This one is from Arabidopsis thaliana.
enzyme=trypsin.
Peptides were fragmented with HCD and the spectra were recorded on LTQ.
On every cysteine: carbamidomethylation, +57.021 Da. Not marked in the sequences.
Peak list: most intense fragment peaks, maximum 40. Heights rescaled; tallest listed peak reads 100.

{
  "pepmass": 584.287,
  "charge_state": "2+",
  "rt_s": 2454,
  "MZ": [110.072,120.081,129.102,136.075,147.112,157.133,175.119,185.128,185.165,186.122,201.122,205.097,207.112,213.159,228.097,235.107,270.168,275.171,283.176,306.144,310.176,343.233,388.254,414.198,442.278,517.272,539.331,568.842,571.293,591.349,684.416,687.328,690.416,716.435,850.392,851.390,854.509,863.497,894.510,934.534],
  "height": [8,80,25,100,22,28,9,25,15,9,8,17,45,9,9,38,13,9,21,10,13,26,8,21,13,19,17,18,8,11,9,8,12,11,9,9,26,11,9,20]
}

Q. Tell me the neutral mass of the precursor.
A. The neutral mass is 1166.559 Da, from (m/z − 1.00728) × 2.

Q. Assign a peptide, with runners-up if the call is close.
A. FGLYYVDYK
P(correct): 98%

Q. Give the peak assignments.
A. 147.112 (y1) | 310.176 (y2) | 687.328 (y5) | 850.392 (y6) | 205.097 (b2) | 129.102 (y1-H2O) | 120.081 (F immonium) | 136.075 (Y immonium) | 851.390 (y6 isotope)

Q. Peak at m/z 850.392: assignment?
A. It is y6 at m/z 850.392: the last 6 residues (YYVDYK), charge 1+.